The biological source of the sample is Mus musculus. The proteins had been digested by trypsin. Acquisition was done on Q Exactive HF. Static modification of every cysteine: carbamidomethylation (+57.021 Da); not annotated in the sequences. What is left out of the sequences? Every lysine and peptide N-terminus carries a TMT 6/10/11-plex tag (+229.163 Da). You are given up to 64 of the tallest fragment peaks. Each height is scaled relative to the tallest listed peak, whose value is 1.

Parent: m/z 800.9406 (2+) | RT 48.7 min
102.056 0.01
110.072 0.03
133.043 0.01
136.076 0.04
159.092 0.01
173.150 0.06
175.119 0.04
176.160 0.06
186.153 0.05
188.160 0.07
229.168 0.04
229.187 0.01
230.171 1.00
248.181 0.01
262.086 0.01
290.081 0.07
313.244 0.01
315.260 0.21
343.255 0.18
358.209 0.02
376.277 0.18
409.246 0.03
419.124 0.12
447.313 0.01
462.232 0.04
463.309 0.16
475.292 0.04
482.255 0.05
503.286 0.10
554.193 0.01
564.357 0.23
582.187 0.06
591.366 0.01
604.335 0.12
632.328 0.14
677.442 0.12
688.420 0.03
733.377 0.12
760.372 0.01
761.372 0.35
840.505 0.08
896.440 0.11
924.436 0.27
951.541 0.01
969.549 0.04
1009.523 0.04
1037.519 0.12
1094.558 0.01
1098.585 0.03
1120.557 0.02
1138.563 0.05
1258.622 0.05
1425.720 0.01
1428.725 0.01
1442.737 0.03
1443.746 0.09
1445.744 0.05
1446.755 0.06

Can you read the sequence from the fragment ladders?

The precursor is at m/z 800.9406, its charge is 2+, and its neutral mass is 1599.867 Da.

Beginning at water plus a proton (19.018), read the y ions from the C-terminus:
y1 376.277: +357.259 = K(+229.16)
y2 463.309: +87.032 = S
y3 564.357: +101.048 = T
y4 677.442: +113.085 = L/I
y5 840.505: +163.063 = Y
y6 969.549: +129.044 = E
y7 1098.585: +129.036 = E
y8 1258.622: +160.037 = C(+57.02)
From the last y ion to the intact peptide (MH+): 342.25 = L/I with the terminal +229.16

b ions: N-terminus first, starting mass one proton (1.007):
b1 343.255: +342.248 = L/I with the terminal +229.16
b2 503.286: +160.031 = C(+57.02)
b3 632.328: +129.042 = E
b4 761.372: +129.044 = E
b5 924.436: +163.064 = Y
b6 1037.519: +113.083 = L/I
b7 1138.563: +101.044 = T
Remaining mass between the last b ion and MH+ - H2O: 444.30 = a mass that would fit K(+229.16) + S

Sequence matched: ICEEYITSK (theoretical mass 1599.858 Da). The ladders do not distinguish L from I.

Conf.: secure, 99%
Assigned peaks: 102.056 = imm E, 133.043 = imm C(cam), 136.076 = imm Y, 230.171 = whole tag, 262.086 = int CE-CO, 290.081 = int CE, 315.260 = a1, 343.255 = b1, 376.277 = y1, 419.124 = int CEE, 463.309 = y2, 475.292 = a2, 503.286 = b2, 564.357 = y3, 582.187 = int CEEY, 604.335 = a3, 632.328 = b3, 677.442 = y4, 733.377 = a4, 761.372 = b4, 840.505 = y5, 896.440 = a5, 924.436 = b5, 951.541 = y6-H2O, 969.549 = y6, 1009.523 = a6, 1037.519 = b6, 1098.585 = y7, 1120.557 = b7-H2O, 1138.563 = b7, 1258.622 = y8